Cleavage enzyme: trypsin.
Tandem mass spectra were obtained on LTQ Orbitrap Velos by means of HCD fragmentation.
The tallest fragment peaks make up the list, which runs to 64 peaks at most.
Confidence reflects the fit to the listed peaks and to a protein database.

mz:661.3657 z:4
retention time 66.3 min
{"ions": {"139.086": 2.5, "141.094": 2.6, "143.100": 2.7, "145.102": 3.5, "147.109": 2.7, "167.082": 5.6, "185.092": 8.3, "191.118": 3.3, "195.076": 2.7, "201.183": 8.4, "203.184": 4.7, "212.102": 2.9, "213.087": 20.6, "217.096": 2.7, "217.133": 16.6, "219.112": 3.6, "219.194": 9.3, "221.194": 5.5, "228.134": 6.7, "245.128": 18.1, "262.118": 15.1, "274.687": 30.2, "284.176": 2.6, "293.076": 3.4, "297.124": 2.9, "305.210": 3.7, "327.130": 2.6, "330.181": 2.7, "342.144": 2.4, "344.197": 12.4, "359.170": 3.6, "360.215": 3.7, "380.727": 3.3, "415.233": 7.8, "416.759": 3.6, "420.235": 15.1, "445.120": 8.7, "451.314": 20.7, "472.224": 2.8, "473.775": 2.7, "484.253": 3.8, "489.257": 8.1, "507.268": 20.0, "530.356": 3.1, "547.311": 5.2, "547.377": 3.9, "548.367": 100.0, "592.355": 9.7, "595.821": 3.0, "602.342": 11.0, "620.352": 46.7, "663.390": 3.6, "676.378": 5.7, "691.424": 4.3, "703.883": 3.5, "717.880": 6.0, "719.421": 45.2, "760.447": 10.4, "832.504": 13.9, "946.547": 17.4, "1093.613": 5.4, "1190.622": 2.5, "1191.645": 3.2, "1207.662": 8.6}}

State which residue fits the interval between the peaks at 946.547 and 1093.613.
Peak-to-peak difference 147.066; matches phenylalanine (F), residue mass 147.068.

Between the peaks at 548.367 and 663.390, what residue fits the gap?
For a gap of 115.023, the match is aspartate (D), with residue mass 115.027.

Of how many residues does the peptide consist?
Residues: 18.

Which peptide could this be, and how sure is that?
{"(+304.21)-DSIVLNFNPFVAFNPDPK(+304.21)": "99%"}

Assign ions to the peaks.
y2 = 548.37, b3 = 620.35, b4 = 719.42, y2 2+ = 274.69, y1 = 451.31, int PD = 213.09, b2 = 507.27, int PF = 245.13, b6 = 946.55, int PF-CO = 217.13, b1 = 420.24, int NF = 262.12, b5 = 832.50, int PFV = 344.20, b3-H2O = 602.34, y4 = 760.45, a3 = 592.36, b8 = 1207.66, int PD-CO = 185.09, b2-H2O = 489.26, int PFVA = 415.23, int LN = 228.13, b7 = 1093.61, a4 = 691.42, tag ion = 305.21, int FNP = 359.17, int AF = 219.11, y3 = 663.39, int AF-CO = 191.12, y4 2+ = 380.73, b8-NH3 isotope = 1191.65, y2-H2O = 530.36, int NP = 212.10, int NPD = 327.13, b8-NH3 = 1190.62

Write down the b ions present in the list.
b1, b2, b3, b4, b5, b6, b7 and b8.

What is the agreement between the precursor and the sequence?
Calculated m/z 661.3664 implies an error of -1.1 ppm.

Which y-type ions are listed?
y1, y2, y3 and y4.